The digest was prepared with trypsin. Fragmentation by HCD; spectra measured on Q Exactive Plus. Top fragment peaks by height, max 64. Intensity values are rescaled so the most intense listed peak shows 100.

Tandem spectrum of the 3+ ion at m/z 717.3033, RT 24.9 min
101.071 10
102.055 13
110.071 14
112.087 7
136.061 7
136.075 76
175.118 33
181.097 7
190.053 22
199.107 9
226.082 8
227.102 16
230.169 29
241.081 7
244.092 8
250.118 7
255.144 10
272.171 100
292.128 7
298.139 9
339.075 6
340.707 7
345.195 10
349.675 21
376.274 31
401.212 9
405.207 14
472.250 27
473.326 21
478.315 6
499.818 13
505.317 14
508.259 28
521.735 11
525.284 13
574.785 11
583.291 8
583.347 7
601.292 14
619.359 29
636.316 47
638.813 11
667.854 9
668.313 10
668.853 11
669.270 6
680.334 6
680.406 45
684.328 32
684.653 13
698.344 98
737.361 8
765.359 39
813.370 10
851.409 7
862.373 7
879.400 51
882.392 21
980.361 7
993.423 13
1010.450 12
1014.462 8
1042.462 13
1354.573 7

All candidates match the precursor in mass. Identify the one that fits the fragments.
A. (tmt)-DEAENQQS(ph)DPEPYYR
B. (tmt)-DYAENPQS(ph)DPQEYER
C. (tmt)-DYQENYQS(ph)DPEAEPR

Candidate C.

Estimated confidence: 99%
Matched peaks: 175.118 y1; 272.171 y2; 401.212 y3; 472.250 y4; 601.292 y5; 698.344 y6; 349.675 y6++; 813.370 y7; 980.361 y8; 345.195 b1; 508.259 b2; 636.316 b3; 765.359 b4; 879.400 b5; 1042.462 b6; 255.144 y2-NH3; 680.334 y6-H2O; 882.392 y8-H3PO4; 1010.450 y9-H3PO4; 862.373 b5-NH3; 1354.573 b9-H3PO4; 737.361 a4; 851.409 a5; 1014.462 a6; 199.107 int PE-CO; 226.082 int EN-H2O; 227.102 int PE; 244.092 int EN; 292.128 int YQ; 298.139 int PEA; 101.071 imm(Q); 102.055 imm(E); 112.087 imm(R-NH3); 136.075 imm(Y); 230.169 tag ion